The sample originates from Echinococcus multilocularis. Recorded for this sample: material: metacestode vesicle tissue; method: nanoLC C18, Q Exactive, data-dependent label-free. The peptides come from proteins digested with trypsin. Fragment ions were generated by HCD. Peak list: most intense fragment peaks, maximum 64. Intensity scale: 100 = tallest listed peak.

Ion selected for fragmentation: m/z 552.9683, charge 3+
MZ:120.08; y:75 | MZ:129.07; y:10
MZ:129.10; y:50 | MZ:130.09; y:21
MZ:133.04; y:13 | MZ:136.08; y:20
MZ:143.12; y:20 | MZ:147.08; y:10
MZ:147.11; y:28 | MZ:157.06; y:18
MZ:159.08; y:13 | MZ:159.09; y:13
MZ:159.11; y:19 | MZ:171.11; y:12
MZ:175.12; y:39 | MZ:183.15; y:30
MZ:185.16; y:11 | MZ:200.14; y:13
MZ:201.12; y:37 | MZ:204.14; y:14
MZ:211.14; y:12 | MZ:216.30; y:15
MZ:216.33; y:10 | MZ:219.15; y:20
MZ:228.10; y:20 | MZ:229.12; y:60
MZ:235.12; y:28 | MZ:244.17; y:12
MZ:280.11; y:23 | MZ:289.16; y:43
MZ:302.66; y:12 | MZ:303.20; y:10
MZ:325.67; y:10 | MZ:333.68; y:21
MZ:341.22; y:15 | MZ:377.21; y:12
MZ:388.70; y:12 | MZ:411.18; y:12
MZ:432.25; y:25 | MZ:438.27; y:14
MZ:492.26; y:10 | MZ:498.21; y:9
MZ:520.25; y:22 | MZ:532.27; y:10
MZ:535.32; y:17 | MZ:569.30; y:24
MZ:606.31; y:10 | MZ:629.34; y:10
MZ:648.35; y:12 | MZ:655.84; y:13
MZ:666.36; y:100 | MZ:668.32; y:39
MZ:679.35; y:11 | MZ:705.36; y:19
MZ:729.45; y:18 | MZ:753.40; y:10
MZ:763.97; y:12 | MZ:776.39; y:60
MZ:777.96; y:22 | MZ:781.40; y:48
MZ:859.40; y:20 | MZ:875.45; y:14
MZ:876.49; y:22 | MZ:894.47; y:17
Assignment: C[Carbamidomethyl]LHSIGLPLPHEGVK - 99%
Formula: C74H121N21O20S
Precursor error: +0.8 ppm
Order taken from the database: C1-H3, I5-G6, P8-L9, G13-V14
Assigned peaks: 129.10 -> y1-H2O, 130.09 -> y1-NH3, 133.04 -> a1, 147.11 -> y1, 303.20 -> y3, 333.68 -> y6²⁺, 411.18 -> b3, 432.25 -> y4, 498.21 -> b4, 520.25 -> internal-PHEGV, 569.30 -> y5, 648.35 -> y6-H2O, 666.36 -> y6, 668.32 -> b6, 753.40 -> a7, 781.40 -> b7, 876.49 -> y8